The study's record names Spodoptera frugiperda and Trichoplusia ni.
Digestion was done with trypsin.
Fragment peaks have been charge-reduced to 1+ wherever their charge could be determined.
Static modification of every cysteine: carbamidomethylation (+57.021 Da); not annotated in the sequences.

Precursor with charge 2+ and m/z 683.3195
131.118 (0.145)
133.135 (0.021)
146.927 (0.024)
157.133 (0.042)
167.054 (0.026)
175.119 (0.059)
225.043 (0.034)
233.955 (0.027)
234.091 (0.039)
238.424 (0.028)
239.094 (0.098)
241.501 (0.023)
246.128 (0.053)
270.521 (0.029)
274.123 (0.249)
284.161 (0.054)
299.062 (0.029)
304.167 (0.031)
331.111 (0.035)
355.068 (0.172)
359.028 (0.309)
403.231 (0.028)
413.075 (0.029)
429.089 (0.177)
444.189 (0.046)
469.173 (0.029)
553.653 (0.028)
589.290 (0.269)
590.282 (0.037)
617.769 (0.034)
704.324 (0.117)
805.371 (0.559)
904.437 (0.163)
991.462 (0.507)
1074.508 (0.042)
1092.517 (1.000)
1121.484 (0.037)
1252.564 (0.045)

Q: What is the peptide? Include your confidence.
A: {"LCTSVTDGEVER": "almost certain"}

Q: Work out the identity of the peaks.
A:
  1092.517 y_10
  805.371 y_7
  991.462 y_9
  589.290 y_5
  274.123 b_2
  904.437 y_8
  704.324 y_6
  175.119 y_1
  246.128 a_2
  444.189 b_4-H2O
  1252.564 y_11
  1074.508 y_10-H2O
  617.769 y_11-H2O²⁺
  304.167 y_2
  403.231 y_3

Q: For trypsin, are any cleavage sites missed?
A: No, none.

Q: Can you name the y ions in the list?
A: y1, y2, y3, y5, y6, y7, y8, y9, y10 and y11.